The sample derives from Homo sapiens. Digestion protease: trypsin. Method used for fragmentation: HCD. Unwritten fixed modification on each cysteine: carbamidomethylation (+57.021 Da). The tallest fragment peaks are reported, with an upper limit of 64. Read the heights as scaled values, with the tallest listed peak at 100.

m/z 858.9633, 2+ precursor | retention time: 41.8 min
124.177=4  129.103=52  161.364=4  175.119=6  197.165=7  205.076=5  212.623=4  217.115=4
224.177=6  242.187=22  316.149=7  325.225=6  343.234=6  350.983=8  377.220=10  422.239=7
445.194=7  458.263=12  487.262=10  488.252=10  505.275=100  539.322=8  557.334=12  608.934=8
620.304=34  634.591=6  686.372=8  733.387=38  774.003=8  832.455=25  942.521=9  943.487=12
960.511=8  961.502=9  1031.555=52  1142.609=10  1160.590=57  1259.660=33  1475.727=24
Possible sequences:
1) KLTDVEAQVLN(+0.98)QTTR [0.98]
Modified residues: deamidation on N11
Elemental formula: C72H125N21O27
Precursor mass error: +3.9 ppm
Protein: Angiopoietin-2 (ANGPT2, O15123)
Species: Homo sapiens
Order taken from the database: K1-L2
Annotated peaks:
- y1, 175.119
- b2-H2O, 224.177
- b2, 242.187
- internal TDV, 316.149
- b3-H2O, 325.225
- b3, 343.234
- y3, 377.220
- internal TDVE, 445.194
- b4, 458.263
- y4-H2O, 487.262
- y4-NH3, 488.252
- y4, 505.275
- b5-H2O, 539.322
- b5, 557.334
- y5, 620.304
- b6, 686.372
- y6, 733.387
- y7, 832.455
- y8-NH3, 943.487
- y8, 960.511
- y9, 1031.555
- y10, 1160.590
- y11, 1259.660
- y13, 1475.727